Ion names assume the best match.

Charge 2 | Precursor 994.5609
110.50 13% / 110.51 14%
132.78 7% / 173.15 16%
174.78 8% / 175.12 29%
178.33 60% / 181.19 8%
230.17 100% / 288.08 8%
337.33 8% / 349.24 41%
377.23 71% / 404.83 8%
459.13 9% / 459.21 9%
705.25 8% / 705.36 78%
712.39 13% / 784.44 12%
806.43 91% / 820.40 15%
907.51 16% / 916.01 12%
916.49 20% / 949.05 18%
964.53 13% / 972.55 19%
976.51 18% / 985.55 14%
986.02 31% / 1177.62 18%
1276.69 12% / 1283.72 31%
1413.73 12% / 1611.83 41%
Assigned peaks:
175.12 y1
230.17 whole tag
349.24 a1
377.23 b1
705.36 y6
712.39 b4
806.43 y12 2+
820.40 y7
907.51 b12 2+
985.55 p-H2O 2+
986.02 p-NH3 2+
1177.62 y8
1276.69 y9
1283.72 b7
1611.83 y12
Top candidate: [TMT6plex]-FPTHVK[TMT6plex]DVATVC[Carbamidomethyl]R
Reliability: high, 90%
Chemical formula: C83[13C]8H148N22[15N]2O23S
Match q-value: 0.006
Source protein: Methionine adenosyltransferase 2 subunit beta (MAT2B, Q9NZL9)
Location: 220-232
Neutral mass: 1987.107 Da

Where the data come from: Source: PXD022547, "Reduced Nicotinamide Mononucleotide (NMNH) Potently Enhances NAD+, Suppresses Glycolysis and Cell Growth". The biological material was derived from Homo sapiens. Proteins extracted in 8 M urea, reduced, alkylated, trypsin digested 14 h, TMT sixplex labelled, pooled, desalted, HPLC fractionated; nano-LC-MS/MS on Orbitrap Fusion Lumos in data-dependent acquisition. Experimental condition: material: cultured cells. Protease for the digest: trypsin. Spectra from Orbitrap Fusion Lumos, fragmentation method HCD.